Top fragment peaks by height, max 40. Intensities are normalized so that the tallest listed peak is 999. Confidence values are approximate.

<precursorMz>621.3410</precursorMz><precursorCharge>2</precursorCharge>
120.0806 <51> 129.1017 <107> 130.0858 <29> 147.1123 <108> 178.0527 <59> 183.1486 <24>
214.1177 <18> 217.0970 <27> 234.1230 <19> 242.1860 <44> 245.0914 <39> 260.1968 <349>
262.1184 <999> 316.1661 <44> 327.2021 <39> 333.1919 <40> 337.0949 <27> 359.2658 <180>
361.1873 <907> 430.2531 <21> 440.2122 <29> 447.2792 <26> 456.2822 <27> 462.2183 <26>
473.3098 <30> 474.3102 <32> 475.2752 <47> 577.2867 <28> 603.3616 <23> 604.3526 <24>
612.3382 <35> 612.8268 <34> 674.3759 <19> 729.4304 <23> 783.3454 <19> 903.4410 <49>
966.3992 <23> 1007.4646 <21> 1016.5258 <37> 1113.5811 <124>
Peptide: KPINDVLAEDK
Match confidence: 0.90
Alternatives: none close
PTMs: none
Calculated mass: 1240.6663 Da
Mass error: +0.9 ppm
Explained intensity: 15%
Source protein: Small ribosomal subunit protein mS22 (Mrps22, Q9CXW2)
Position in protein: 135-145
Taxon: Mus musculus
Measured neutral mass: 1240.667 Da
Order not fixed by the main ion series: N4-D5, V6-L7, A8-D10
Interpreted peaks: 129.1017 = y1-H2O; 130.0858 = y1-NH3; 147.1123 = y1; 462.2183 = y4; 612.3382 = prec-H2O 2+; 612.8268 = prec-NH3 2+; 674.3759 = y6; 903.4410 = y8; 1016.5258 = y9; 1113.5811 = y10

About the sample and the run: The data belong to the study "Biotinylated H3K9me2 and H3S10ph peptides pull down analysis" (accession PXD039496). The sample analysed here came from Mus musculus. Mouse spermatogonial stem cells were differentiated in vitro for 48 h by co-culture with testicular somatic cells, and lysates were used for pull-down with biotinylated histone H3 peptides. Unmodified H3, H3K9me2 and H3S10ph peptide baits (three replicates each) were compared to identify modification-specific binding proteins. Recorded for this sample: strain: EGFP-SSC cell line; material: spermatogonial stem cell lysate; treatment: H3K9me2 peptide bait; time: 48 h differentiation co-culture; extract: biotin-streptavidin peptide pull-down, on-bead digest. The protease used was trypsin. These spectra were measured on Orbitrap Fusion Lumos. The peak lists were processed by MaxQuant, which moves fragments of known charge to their 1+ m/z.